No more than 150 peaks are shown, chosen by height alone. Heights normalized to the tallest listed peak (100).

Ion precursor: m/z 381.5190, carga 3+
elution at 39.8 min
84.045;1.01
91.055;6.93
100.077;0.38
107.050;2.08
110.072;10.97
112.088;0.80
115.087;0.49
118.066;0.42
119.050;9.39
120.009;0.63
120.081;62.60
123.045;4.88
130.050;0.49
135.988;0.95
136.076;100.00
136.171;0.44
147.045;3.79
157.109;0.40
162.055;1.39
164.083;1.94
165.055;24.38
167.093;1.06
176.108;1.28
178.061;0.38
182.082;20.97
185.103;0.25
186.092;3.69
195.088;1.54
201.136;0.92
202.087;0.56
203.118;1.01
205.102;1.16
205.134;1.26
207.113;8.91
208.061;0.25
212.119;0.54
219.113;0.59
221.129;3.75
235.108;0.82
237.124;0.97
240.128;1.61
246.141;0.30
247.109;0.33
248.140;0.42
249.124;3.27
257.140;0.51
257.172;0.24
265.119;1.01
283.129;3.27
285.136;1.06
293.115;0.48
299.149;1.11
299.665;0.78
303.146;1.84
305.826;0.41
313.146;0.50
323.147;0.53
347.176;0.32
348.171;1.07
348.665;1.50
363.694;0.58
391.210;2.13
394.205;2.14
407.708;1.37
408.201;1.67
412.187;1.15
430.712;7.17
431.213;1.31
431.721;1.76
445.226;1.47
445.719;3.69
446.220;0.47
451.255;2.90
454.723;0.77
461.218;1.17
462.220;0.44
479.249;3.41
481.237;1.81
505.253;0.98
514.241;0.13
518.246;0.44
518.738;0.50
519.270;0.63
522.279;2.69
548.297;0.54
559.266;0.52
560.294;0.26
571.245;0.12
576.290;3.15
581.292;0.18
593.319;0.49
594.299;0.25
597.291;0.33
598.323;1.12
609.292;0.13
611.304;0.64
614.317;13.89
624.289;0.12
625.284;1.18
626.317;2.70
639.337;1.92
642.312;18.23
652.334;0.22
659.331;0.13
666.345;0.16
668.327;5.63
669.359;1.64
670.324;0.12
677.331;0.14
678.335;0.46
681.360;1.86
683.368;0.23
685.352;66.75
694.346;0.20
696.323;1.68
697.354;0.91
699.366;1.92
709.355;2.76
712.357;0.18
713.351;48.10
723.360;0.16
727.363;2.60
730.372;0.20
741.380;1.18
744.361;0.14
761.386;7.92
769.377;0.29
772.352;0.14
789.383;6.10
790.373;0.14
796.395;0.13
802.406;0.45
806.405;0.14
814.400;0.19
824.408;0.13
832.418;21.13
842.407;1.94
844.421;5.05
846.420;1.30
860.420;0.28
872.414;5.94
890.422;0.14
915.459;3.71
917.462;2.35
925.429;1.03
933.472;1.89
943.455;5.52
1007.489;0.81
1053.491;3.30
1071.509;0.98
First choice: AYRQGHFTY, 99%
Mods: none | Molecular formula: C53H71N15O14 | Calculated mass: 1141.5305 Da | Protein match: Structural maintenance of chromosomes protein 6 (SMC6, Q96SB8) | Position in protein: 494-502 | Species: Homo sapiens | Observed mass: 1141.535 Da
Labelled peaks:
182.082	y(1)
283.129	y(2)
454.723	y(7)^2
1071.509	y(8)
235.108	b(2)
391.210	b(3)
519.270	b(4)
576.290	b(5)
713.351	b(6)
860.420	b(7)
430.712	b(7)^2
481.237	b(8)^2
265.119	y(2)-H2O
412.187	y(3)-H2O
890.422	y(7)-H2O
445.719	y(7)-H2O^2
1053.491	y(8)-H2O
559.266	b(5)-NH3
696.323	b(6)-NH3
348.171	b(6)-H2O^2
348.665	b(6)-NH3^2
842.407	b(7)-H2O
943.455	b(8)-H2O
207.113	a(2)
548.297	a(5)
685.352	a(6)
832.418	a(7)
167.093	int(GH-CO)
195.088	int(GH)
221.129	int(FT-CO)
249.124	int(FT)
257.140	int(HF-CO)
285.136	int(HF)
323.147	int(QGH)
479.249	int(RQGH)
505.253	int(YRQG)
84.045	imm Q-NH3
110.072	imm H
112.088	imm R-NH3
120.081	imm F
136.076	imm Y
431.213	b(7)^2+i
446.220	y(7)-H2O^2+i

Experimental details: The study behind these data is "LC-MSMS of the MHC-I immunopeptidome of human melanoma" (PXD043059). Source species: Homo sapiens. Experimental condition: extract: MHC class I immunoprecipitated peptides. No enzymatic digestion preceded the measurement of these peptides. Spectra were acquired on orbitrap.